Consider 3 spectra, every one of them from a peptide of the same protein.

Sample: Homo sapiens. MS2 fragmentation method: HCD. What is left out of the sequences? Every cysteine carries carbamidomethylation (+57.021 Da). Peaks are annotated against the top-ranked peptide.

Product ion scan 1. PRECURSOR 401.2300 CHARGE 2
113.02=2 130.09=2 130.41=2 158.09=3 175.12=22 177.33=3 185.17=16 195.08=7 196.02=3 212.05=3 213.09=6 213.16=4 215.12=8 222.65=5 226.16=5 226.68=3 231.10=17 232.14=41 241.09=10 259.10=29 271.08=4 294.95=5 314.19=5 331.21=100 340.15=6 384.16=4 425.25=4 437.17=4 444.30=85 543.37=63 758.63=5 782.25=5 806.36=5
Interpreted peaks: 175.12 [y1 +R]; 232.14 [y2 +G]; 331.21 [y3 +V]; 444.30 [y4 +I]; 222.65 [y4++]; 543.37 [y5 +V]; 259.10 [b2 +EE]; 158.09 [y1-NH3]; 215.12 [y2-NH3]; 314.19 [y3-NH3]; 241.09 [b2-H2O]; 340.15 [b3-H2O]; 231.10 [a2]; 185.17 [internal VI-CO]; 213.16 [internal VI]
Leading candidate: EEVIVGR, probability 99%

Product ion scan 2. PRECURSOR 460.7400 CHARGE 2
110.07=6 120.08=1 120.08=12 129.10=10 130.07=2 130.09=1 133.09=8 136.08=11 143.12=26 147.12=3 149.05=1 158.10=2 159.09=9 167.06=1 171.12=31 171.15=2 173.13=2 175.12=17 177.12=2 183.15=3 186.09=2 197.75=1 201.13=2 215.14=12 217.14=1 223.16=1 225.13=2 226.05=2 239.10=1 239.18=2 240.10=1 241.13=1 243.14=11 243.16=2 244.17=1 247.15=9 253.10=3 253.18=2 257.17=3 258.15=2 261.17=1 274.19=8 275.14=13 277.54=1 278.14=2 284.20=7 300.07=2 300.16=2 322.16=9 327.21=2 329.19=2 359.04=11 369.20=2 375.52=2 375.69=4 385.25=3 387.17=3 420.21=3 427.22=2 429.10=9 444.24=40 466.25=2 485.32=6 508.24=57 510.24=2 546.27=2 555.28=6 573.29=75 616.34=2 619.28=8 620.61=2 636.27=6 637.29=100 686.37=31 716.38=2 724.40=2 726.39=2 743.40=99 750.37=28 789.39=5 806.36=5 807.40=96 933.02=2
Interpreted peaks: 175.12 [y1 +R]; 322.16 [y2 +M[Oxidation]]; 508.24 [y3 +W]; 637.29 [y4 +E]; 750.37 [y5 +I]; 375.69 [y5++]; 807.40 [y6 +G]; 171.12 [b2 +LG]; 284.20 [b3 +I]; 158.10 [y1-NH3]; 444.24 [y3-CH4SO]; 573.29 [y4-CH4SO]; 619.28 [y4-H2O]; 686.37 [y5-CH4SO]; 743.40 [y6-CH4SO]; 789.39 [y6-H2O]; 143.12 [a2]; 215.14 [internal IE-CO]; 225.13 [internal IE-H2O]; 243.14 [internal IE]; 300.16 [internal GIE]; 159.09 [immonium W]
Leading candidate: LGIEWM[Oxidation]R, probability 99%

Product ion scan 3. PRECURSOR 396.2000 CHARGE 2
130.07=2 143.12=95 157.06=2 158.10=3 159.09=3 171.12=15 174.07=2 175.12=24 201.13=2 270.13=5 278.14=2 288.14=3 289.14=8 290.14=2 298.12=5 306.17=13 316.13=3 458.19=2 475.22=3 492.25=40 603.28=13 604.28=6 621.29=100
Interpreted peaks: 175.12 [y1 +R]; 306.17 [y2 +M]; 492.25 [y3 +W]; 621.29 [y4 +E]; 171.12 [b2 +GI]; 158.10 [y1-NH3]; 289.14 [y2-NH3]; 475.22 [y3-NH3]; 603.28 [y4-H2O]; 143.12 [a2]; 288.14 [internal EW-CO]; 298.12 [internal EW-H2O]; 316.13 [internal EW]; 159.09 [immonium W]
Leading candidate: GIEWMR, probability 95%

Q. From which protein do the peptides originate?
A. Glycine amidinotransferase, mitochondrial (GATM, P50440).

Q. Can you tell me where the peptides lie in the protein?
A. EEVIVGR (76-82), LGIEWMR (276-282), GIEWMR (277-282).

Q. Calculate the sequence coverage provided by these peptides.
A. They cover 3% of the protein, 14 of its 423 residues.